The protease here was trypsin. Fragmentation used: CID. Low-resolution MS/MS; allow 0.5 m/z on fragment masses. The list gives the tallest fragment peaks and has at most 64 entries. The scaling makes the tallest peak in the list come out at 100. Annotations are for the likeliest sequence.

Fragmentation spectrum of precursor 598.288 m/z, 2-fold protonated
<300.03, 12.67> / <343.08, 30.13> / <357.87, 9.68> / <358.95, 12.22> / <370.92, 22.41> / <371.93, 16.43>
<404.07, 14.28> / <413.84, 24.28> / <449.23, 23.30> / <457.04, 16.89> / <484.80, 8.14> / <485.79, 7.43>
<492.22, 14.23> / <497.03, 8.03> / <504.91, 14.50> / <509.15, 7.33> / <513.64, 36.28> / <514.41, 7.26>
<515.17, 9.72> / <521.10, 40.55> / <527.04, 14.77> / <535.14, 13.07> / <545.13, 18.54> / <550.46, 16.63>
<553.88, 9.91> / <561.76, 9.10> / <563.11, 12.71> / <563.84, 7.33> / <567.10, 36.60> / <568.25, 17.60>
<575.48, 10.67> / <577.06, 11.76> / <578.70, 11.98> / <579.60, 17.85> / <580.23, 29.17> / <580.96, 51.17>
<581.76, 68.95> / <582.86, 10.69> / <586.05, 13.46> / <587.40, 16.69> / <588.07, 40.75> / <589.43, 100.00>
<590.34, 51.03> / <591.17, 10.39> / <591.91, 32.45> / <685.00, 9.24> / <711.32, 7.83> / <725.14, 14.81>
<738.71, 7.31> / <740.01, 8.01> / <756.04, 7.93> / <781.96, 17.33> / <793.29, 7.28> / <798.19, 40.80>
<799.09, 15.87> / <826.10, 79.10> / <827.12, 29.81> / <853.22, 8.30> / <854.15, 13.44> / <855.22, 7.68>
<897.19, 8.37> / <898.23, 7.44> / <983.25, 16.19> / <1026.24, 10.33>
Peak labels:
404.07	y3 +NN[Deamidated]R
567.10	y4 +Y
781.96	y6 +TN
853.22	y7 +A
513.64	y9^2 +TA
343.08	b4
413.84	b5 +A
515.17	b6 +T
497.03	b6-18
589.43	p-18^2
568.25	y4+i
Proposed peptide: AVTAATNYNN[Deamidated]R
Confidence in the match: medium
Not ruled out: AVTAATNYN[Deamidated]NR (very low)
These differ only in where the modification sits.
Observed mass: 1194.561 Da